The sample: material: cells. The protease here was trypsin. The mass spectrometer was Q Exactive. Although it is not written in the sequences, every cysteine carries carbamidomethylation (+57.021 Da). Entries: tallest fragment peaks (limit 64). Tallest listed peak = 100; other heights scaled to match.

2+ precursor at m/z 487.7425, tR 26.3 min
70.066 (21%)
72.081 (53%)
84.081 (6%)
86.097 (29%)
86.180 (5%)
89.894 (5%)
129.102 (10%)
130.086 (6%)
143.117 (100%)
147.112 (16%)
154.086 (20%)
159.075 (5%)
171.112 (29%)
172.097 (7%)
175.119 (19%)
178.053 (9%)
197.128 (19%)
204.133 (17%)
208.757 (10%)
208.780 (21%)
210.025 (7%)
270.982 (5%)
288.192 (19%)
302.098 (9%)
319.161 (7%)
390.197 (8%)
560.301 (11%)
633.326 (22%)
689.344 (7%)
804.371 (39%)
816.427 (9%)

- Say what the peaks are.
  m/z 147.112: y1
m/z 204.133: y2
m/z 319.161: y3
m/z 390.197: y4
m/z 560.301: y6
m/z 689.344: y7
m/z 804.371: y8
m/z 171.112: b2
m/z 129.102: y1-H2O
m/z 130.086: y1-NH3
m/z 143.117: a2
m/z 302.098: internal DEG
m/z 72.081: imm(V)
m/z 84.081: imm(K-NH3)
m/z 86.097: imm(L/I)

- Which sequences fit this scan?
  * AVDEGLADGK, probability 99%